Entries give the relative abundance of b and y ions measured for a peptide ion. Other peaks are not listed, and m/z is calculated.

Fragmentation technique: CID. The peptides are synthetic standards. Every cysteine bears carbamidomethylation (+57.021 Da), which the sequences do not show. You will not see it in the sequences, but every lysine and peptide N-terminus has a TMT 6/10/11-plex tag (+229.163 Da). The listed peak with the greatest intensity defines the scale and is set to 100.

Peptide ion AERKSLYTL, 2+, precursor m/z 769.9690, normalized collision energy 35
233.150	1	y2
301.207	6	b1
430.250	15	b2
472.308	9	b4(2+)
515.824	14	b5(2+)
555.348	62	y7(2+)
572.366	42	b6(2+)
586.351	7	b3
596.329	1	y5
619.869	4	y8(2+)
653.898	69	b7(2+)
704.422	100	b8(2+)
943.609	1	b4
953.587	13	y6
1030.641	2	b5
1109.688	13	y7
1143.725	5	b6
1238.731	4	y8
1306.788	4	b7

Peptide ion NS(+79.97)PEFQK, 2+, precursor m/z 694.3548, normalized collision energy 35
344.213	6	b1
376.276	6	y1
504.334	5	y2
511.211	16	b2
651.403	13	y3
737.307	5	b4
877.498	100	y5
884.375	4	b5
1012.434	4	b6

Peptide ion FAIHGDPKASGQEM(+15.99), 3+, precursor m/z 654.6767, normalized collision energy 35
295.096	2	y2
349.713	5	b4(2+)
377.239	3	b1
378.224	4	b5(2+)
435.737	46	b6(2+)
448.276	6	b2
480.176	3	y4
484.264	1	b7(2+)
546.781	10	y8(2+)
561.360	16	b3
567.208	8	y5
604.295	8	y9(2+)
632.806	100	y10(2+)
638.245	9	y6
662.893	11	b8(2+)
698.419	27	b4
701.335	3	y11(2+)
741.927	12	b10(2+)
755.440	2	b5
770.438	10	b11(2+)
793.396	1	y13(2+)
834.467	21	b12(2+)
870.467	18	b6
898.988	18	b13(2+)
1092.556	12	y8

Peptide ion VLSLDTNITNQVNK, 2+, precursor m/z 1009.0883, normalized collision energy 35
329.239	19	b1
376.276	17	y1
442.323	26	b2
490.319	27	y2
523.314	20	y7(2+)
529.355	23	b3
589.387	15	y3
642.439	17	b4
688.373	1	y10(2+)
717.446	11	y4
757.466	100	b5
831.489	22	y5
858.513	12	b6
932.536	54	y6
972.556	29	b7
1045.620	17	y7
1085.640	30	b8
1159.663	17	y8
1186.688	10	b9
1260.711	79	y9
1300.731	8	b10
1375.738	27	y10
1428.790	13	b11
1488.822	11	y11
1527.858	11	b12
1575.854	22	y12
1641.901	10	b13
1688.938	19	y13

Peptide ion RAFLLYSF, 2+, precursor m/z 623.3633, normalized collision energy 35
253.118	15	y2
359.234	7	b4(2+)
386.271	4	b1
416.182	35	y3
457.308	5	b2
497.308	78	b6(2+)
529.266	3	y4
540.824	100	b7(2+)
604.377	7	b3
717.461	13	b4
830.545	42	b5
993.608	29	b6
1080.640	6	b7

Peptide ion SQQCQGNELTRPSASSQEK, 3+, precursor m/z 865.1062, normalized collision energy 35
317.202	7	b1
376.276	20	y1
445.261	12	b2
505.318	8	y2
531.785	8	y8(2+)
573.319	15	b3
609.836	6	y9(2+)
633.377	5	y3
660.359	8	y10(2+)
716.901	47	y11(2+)
720.409	9	y4
733.350	10	b4
766.378	47	b11(2+)
781.423	5	y12(2+)
807.441	15	y5
814.904	2	b12(2+)
838.444	5	y13(2+)
878.478	6	y6
893.939	3	b14(2+)
918.430	6	b6
930.984	12	y15(2+)
937.455	5	b15(2+)
965.510	3	y7
980.971	3	b16(2+)
1011.000	21	y16(2+)
1032.473	12	b7
1045.000	10	b17(2+)
1062.563	56	y8
1075.029	16	y17(2+)
1109.521	33	b18(2+)
1139.058	23	y18(2+)
1161.516	22	b8
1218.664	100	y9
1274.600	11	b9
1375.647	4	b10
1432.796	1	y11
1531.748	2	b11
1561.838	2	y12

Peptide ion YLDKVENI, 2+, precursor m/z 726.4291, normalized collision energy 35
393.234	9	b1
489.805	12	b4(2+)
506.318	7	b2
539.339	21	b5(2+)
603.860	66	b6(2+)
621.345	58	b3
660.882	100	b7(2+)
831.514	48	y5
946.541	12	y6
978.602	2	b4
1059.625	14	y7
1077.671	2	b5
1206.714	1	b6